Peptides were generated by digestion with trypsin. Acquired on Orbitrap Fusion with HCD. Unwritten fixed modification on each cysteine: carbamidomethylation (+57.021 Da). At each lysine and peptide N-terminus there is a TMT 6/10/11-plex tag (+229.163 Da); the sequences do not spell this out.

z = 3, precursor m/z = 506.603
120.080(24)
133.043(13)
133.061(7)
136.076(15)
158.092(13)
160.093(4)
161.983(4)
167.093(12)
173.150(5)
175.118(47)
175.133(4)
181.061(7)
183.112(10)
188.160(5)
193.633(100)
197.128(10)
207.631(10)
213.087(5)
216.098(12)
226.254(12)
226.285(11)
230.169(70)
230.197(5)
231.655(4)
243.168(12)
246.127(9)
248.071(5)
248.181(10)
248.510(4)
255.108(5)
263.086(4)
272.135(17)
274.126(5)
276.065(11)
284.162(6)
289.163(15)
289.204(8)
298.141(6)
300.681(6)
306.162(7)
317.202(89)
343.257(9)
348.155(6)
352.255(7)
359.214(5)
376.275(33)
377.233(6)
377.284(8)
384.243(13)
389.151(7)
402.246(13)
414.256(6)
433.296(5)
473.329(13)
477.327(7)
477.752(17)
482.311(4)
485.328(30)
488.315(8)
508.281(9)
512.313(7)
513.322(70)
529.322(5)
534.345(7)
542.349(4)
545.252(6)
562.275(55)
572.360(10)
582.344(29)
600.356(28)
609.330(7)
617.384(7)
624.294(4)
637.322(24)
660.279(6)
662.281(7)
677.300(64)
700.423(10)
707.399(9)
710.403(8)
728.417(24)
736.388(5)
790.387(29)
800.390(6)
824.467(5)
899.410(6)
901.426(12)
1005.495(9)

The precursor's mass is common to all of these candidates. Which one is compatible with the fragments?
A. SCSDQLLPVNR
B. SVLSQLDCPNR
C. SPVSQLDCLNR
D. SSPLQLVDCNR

Chosen: C (SPVSQLDCLNR).

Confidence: firm, 99%
Fragment ions: C(cam) immonium at 133.043 | y(1)-17 at 158.092 | y(1) at 175.118 | internal-PV at 197.128 | internal-SQ at 216.098 | whole tag at 230.169 | internal-DC-28 at 248.071 | y(2)-17 at 272.135 | internal-DC at 276.065 | internal-PVS at 284.162 | y(2) at 289.163 | a(1) at 289.204 | b(1) at 317.202 | internal-LDC at 389.151 | y(3) at 402.246 | b(2) at 414.256 | a(3) at 485.328 | b(3) at 513.322 | y(4)-17 at 545.252 | y(4) at 562.275 | a(4) at 572.360 | b(4)-18 at 582.344 | b(4) at 600.356 | y(5)-17 at 660.279 | y(5) at 677.300 | a(5) at 700.423 | b(5)-18 at 710.403 | b(5) at 728.417 | y(6) at 790.387 | b(6)-17 at 824.467 | y(7)-17 at 901.426 | y(8) at 1005.495